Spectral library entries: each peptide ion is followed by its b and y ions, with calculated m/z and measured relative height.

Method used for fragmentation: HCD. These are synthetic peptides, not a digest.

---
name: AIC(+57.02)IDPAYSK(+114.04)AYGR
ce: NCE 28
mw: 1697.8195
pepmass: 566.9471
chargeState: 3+
mass_to_charge: [175.119, 185.128, 232.140, 345.159, 354.693, 395.204, 398.209, 458.243, 466.241, 479.741, 515.259, 563.786, 573.270, 621.299, 670.323, 677.841, 708.379, 741.360, 757.856, 795.411, 904.423, 958.474, 1029.511, 1126.564, 1241.591]
ab: [4, 24, 13, 21, 4, 18, 14, 1, 29, 10, 3, 100, 5, 31, 2, 8, 10, 4, 34, 28, 1, 17, 6, 33, 18]
annotation: ["y1", "b2", "y2", "b3", "y5^2", "y3", "y6^2", "b4", "y4", "y7^2", "y8^2", "y9^2", "b5", "y10^2", "b6", "y11^2", "y5", "b7", "y12^2", "y6", "b8", "y7", "y8", "y9", "y10"]

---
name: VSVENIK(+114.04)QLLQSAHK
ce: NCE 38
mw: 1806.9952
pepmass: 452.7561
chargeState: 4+
mass_to_charge: [147.113, 187.108, 266.161, 284.172, 342.195, 355.209, 415.219, 442.241, 529.262, 570.299, 583.836, 640.378, 642.346, 683.383, 796.468, 924.526, 1166.664]
ab: [38, 100, 46, 89, 7, 25, 7, 88, 11, 68, 27, 10, 13, 87, 66, 35, 20]
annotation: ["y1", "b2", "y7^3", "y2", "y6^2", "y3", "b4", "y4", "b5", "y5", "y9^2", "y10^2", "b6", "y6", "y7", "y8", "y9"]

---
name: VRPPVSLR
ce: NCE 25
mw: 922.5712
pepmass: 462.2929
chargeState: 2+
mass_to_charge: [175.119, 256.177, 334.708, 412.759, 549.351, 571.356, 636.383, 668.409, 749.467]
ab: [16, 50, 20, 3, 3, 1, 5, 100, 14]
annotation: ["y1", "b2", "y6^2", "y7^2", "b5", "y5", "b6", "y6", "b7"]

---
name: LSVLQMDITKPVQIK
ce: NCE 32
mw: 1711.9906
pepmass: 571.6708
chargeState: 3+
mass_to_charge: [147.113, 201.123, 260.197, 300.192, 388.255, 413.276, 521.319, 584.377, 586.839, 650.868, 707.410, 712.472, 756.945, 800.461, 813.519, 926.603, 1041.630, 1172.671, 1300.729]
ab: [78, 97, 41, 20, 11, 9, 19, 70, 27, 63, 100, 24, 57, 68, 44, 19, 35, 50, 10]
annotation: ["y1", "b2", "y2", "b3", "y3", "b4", "y9^2", "y5", "y10^2", "y11^2", "y12^2", "y6", "y13^2", "y14^2", "y7", "y8", "y9", "y10", "y11"]

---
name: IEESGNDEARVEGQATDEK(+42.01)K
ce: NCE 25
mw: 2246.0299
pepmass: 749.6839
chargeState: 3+
mass_to_charge: [147.113, 243.134, 317.218, 372.177, 446.261, 651.836, 662.336, 665.299, 687.355, 733.373, 751.876, 809.389, 866.411, 894.922, 918.453, 938.438, 1002.959, 1067.480]
ab: [1, 31, 2, 6, 2, 2, 3, 2, 7, 3, 6, 8, 7, 19, 3, 48, 100, 25]
annotation: ["y1", "b2", "y2", "b3", "y3", "y11^2", "y5", "b12^2", "y12^2", "y6", "y13^2", "y14^2", "y15^2", "y16^2", "y8", "y17^2", "y18^2", "y19^2"]

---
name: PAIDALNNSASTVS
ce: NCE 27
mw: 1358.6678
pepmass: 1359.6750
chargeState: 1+
mass_to_charge: [169.097, 282.181, 393.198, 397.208, 468.245, 551.267, 581.329, 665.310, 695.372, 779.353, 809.415, 892.437, 896.447, 963.474, 967.484, 1054.516, 1155.564, 1191.585, 1254.632]
ab: [14, 26, 2, 67, 100, 3, 88, 5, 68, 16, 65, 12, 63, 7, 67, 53, 34, 6, 47]
annotation: ["b2", "b3", "y4", "b4", "b5", "y6", "b6", "y7", "b7", "y8", "b8", "y9", "b9", "y10", "b10", "b11", "b12", "y12", "b13"]